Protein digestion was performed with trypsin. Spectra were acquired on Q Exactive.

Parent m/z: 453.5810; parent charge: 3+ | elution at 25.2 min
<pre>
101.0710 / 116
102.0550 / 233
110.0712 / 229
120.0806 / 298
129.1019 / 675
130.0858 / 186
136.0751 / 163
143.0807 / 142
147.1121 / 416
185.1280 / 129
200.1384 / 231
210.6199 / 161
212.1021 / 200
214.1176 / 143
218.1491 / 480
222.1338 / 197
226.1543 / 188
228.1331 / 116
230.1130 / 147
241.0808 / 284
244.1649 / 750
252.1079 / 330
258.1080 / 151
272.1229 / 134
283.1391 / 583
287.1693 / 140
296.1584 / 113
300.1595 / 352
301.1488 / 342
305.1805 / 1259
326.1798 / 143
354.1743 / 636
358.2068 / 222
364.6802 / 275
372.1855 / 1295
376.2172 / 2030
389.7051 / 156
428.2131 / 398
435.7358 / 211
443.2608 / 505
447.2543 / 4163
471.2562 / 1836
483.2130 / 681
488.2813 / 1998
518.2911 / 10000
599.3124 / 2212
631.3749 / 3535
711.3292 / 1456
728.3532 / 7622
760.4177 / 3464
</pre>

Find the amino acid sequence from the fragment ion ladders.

Precursor record: m/z 453.5810 | charge 3+ | neutral mass 1357.721 Da.

y series, reading in from the C-terminus, initial value water plus a proton (19.018):
y1 147.1121: +128.0943 = K
y2 218.1491: +71.0370 = A
y3 305.1805: +87.0314 = S
y4 376.2172: +71.0367 = A
y5 447.2543: +71.0371 = A
y6 518.2911: +71.0368 = A
y7 631.3749: +113.0838 = L/I
y8 760.4177: +129.0428 = E
Last y ion to MH+: 598.31 = unidentified residues

Here is the b series, read from the N-terminus and starting from a proton (1.007):
b2 200.1384: +199.1311 = a gap, perhaps A + K
b4 372.1855: +172.0471 = a gap, perhaps D + G
b5 471.2562: +99.0707 = V
b6 599.3124: +128.0562 = Q
b7 728.3532: +129.0408 = E

Partial sequence: (199.1311 Da)(172.0471 Da)VQELAAASAK. Each L may be isoleucine.

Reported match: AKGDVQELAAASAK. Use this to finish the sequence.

199.1311 = AK (calculated 199.132)
172.0471 = GD (calculated 172.048)
Calculated mass 1357.720 Da; observed 1357.721 Da.

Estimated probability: 0.99
Annotation: y1 at 147.1121; y2 at 218.1491; y3 at 305.1805; y4 at 376.2172; y5 at 447.2543; y6 at 518.2911; y7 at 631.3749; y8 at 760.4177; b2 at 200.1384; b4 at 372.1855; b5 at 471.2562; b6 at 599.3124; b6 2+ at 300.1595; b7 at 728.3532; b7 2+ at 364.6802; y1-H2O at 129.1019; y1-NH3 at 130.0858; y3-H2O at 287.1693; y4-H2O at 358.2068; y9-H2O 2+ at 435.7358; b3-H2O 2+ at 120.0806; b4-H2O at 354.1743; b7-NH3 at 711.3292; a5 at 443.2608; int(AA) at 143.0807; int(LA) at 185.1280; int(AAS-H2O) at 212.1021; int(AAA) at 214.1176; int(VQ) at 228.1331; int(AAS) at 230.1130; int(QE) at 258.1080; int(GDV) at 272.1229; int(KGD) at 301.1488; imm(Q) at 101.0710; imm(E) at 102.0550